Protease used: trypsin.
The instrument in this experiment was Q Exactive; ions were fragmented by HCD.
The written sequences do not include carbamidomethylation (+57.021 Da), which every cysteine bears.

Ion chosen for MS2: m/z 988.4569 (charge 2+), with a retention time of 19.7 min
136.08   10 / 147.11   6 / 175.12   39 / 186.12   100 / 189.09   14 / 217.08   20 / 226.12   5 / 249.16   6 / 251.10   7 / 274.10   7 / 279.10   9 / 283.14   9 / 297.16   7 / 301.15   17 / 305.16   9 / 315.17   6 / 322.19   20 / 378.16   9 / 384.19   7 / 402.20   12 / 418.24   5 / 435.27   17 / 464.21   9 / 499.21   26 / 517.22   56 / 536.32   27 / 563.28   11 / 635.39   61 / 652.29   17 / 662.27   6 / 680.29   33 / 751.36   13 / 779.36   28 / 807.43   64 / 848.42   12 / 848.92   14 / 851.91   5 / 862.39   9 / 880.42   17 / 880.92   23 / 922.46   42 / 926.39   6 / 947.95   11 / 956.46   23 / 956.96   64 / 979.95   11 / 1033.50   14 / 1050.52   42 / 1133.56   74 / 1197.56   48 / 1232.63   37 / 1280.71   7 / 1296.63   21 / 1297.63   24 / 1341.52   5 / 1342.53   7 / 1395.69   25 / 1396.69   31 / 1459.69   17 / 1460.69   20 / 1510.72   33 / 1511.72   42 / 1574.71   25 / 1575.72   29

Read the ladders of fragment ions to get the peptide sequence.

Precursor m/z 988.4569 at 2+ works out to 1974.899 Da neutral mass.

Here is the y series, read from the C-terminus and starting from water plus a proton (19.018):
y1 175.12: +156.10 = R
y2 322.19: +147.07 = F
y3 435.27: +113.08 = L/I
y4 536.32: +101.05 = T
y5 635.39: +99.07 = V
y7 807.43: +172.04 = tentatively D + G, order unknown
y8 922.46: +115.03 = D
y9 1050.52: +128.06 = Q
y10 1197.56: +147.04 = M(+15.99)
y11 1296.63: +99.07 = V
y12 1459.69: +163.06 = Y
y13 1574.71: +115.02 = D
What remains between the final y ion and the whole peptide (MH+)? 401.20 = an unassigned stretch

b series, N-terminal end first, starting from the mass of a proton (1.007):
b2 217.08: +216.07 = tentatively D + T, or E + S, order unknown
b3 274.10: +57.02 = G
b4 402.20: +128.10 = K
b5 517.22: +115.02 = D
b6 680.29: +163.07 = Y
b7 779.36: +99.07 = V
b8 926.39: +147.03 = M(+15.99)
b? 1341.52: +415.13 = an unassigned stretch

So far the sequence reads <216.07>GKDYVM[Oxidation]QD<172.04>VTLFR, with masses in place of the unread parts. Each L may be isoleucine.

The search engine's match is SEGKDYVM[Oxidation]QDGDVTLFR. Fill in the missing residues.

SE accounts for the 216.07 gap (calc. 216.075).
GD accounts for the 172.04 gap (calc. 172.048).
Peptide mass: 1974.899 Da (calculated).

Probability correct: 99%
Ions assigned: 136.08 is imm Y, 175.12 is y(1), 186.12 is int. GK, 189.09 is a(2), 217.08 is b(2), 251.10 is int. DY-CO, 274.10 is b(3), 279.10 is int. DY, 297.16 is int. EGK-H2O, 301.15 is int. GKD, 305.16 is y(2)-NH3, 315.17 is int. EGK, 322.19 is y(2), 378.16 is int. DYV, 384.19 is b(4)-H2O, 402.20 is b(4), 418.24 is y(3)-NH3, 435.27 is y(3), 464.21 is int. GKDY, 499.21 is b(5)-H2O, 517.22 is b(5), 536.32 is y(4), 635.39 is y(5), 652.29 is a(6), 662.27 is b(6)-H2O, 680.29 is b(6), 751.36 is a(7), 779.36 is b(7), 807.43 is y(7), 848.42 is y(15)-CH4SO++, 848.92 is y(15)-CH4SO++ isotope, 851.91 is y(14)++, 862.39 is b(8)-CH4SO, 880.42 is y(15)++, 880.92 is y(15)++ isotope, 922.46 is y(8), 926.39 is b(8), 956.46 is precursor-CH4SO++, 979.95 is precursor-NH3++, 1033.50 is y(9)-NH3, 1050.52 is y(9), 1133.56 is y(10)-CH4SO, 1197.56 is y(10), 1232.63 is y(11)-CH4SO, 1296.63 is y(11), 1297.63 is y(11) isotope, 1341.52 is b(12), 1342.53 is b(12) isotope, 1395.69 is y(12)-CH4SO, 1396.69 is y(12)-CH4SO isotope, 1459.69 is y(12), 1460.69 is y(12) isotope, 1510.72 is y(13)-CH4SO, 1511.72 is y(13)-CH4SO isotope, 1574.71 is y(13), 1575.72 is y(13) isotope